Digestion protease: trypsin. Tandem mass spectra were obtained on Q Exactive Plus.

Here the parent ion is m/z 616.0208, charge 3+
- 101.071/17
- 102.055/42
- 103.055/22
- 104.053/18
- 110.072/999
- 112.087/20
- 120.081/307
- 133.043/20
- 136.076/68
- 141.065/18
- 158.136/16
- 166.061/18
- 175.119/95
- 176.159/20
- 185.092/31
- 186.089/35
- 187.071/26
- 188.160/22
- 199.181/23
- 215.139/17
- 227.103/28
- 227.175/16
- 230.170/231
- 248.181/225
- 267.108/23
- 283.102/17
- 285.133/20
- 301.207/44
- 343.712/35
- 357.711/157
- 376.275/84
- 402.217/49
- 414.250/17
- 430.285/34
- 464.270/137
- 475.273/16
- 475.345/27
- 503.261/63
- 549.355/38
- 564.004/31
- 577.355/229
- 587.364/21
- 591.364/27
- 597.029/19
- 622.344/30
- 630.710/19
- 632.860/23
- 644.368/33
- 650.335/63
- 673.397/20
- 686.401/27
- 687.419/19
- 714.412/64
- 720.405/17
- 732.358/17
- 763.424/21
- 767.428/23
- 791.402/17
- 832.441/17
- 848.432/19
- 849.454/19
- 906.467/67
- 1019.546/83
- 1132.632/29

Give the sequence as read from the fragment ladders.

Given a precursor m/z of 616.0208 and a charge of 3+, the neutral mass equals 1845.041 Da.

y series, C-terminal end first, starting from the mass of water plus a proton (19.018):
y1 175.119: +156.101 = R
y ion 591.364: +416.245 = residues not identified by this step
y ion 720.405: +129.041 = E
y ion 849.454: +129.049 = E
y ion 906.467: +57.013 = G
y ion 1019.546: +113.079 = L/I
y ion 1132.632: +113.086 = L/I
Subtract the last y ion from the whole peptide (MH+): 713.42 = residues not identified by this step

b ions in order from the N-terminus, measured from a proton (1.007):
b1 301.207: +300.200 = A with the terminal +229.16
b2 464.270: +163.063 = Y
b3 577.355: +113.085 = L/I
b4 714.412: +137.057 = H

Result: [TMT6plex]-AYLHLLGEE{416.245}R, incomplete where a mass is shown. Each L may be isoleucine.

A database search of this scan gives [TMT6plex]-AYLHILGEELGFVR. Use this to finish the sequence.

- LGFV: calculated 416.242, observed 416.245
The peptide's calculated mass is 1845.035 Da.

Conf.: high, 99%
Peak labels:
102.055 → Imm-E
110.072 → Imm-H
112.087 → Imm-R-NH3
120.081 → Imm-F
136.076 → Imm-Y
175.119 → y1+
187.071 → internal GE
199.181 → internal IL-CO
227.175 → internal IL
230.170 → whole tag
301.207 → b1+
357.711 → b4++
414.250 → b5++
464.270 → b2+
549.355 → a3+
577.355 → b3+
591.364 → y5+
714.412 → b4+
720.405 → y6+
849.454 → y7+
906.467 → y8+
1019.546 → y9+
1132.632 → y10+